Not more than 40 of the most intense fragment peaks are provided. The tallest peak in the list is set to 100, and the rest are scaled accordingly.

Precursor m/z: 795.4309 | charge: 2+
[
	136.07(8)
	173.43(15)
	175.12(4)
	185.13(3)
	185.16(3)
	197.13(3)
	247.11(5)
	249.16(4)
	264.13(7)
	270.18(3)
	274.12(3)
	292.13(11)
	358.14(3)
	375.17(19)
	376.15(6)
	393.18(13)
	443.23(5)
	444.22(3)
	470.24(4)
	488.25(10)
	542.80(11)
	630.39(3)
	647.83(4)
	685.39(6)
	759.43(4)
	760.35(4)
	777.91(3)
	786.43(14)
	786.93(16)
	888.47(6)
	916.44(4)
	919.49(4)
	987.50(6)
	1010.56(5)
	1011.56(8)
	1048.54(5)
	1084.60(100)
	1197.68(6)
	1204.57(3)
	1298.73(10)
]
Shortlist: {"QYTIPVEEALTAVR": 0.99}
Modifications: none; Molecular formula: C71H116N18O23; Explained intensity: 73%; Measured neutral mass: 1588.847 Da
Ion assignments: imm(Y) (136.07) | y1 (175.12) | AL internal (185.13) | PV internal (197.13) | a2 (264.13) | b2-H2O (274.12) | b2 (292.13) | b3-H2O (375.17) | b3-NH3 (376.15) | b3 (393.18) | b4-H2O (488.25) | y10++ (542.80) | y6 (630.39) | y7 (759.43) | parent-H2O++ (786.43) | parent-NH3++ (786.93) | y8 (888.47) | y10 (1084.60) | y11 (1197.68) | y12 (1298.73)

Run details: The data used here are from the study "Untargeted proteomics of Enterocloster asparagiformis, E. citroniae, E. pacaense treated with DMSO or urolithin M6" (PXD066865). The sample: material: cell lysate; treatment: vehicle (DMSO); time: 4 h. Digestion protease: trypsin. MS instrument: Orbitrap Fusion.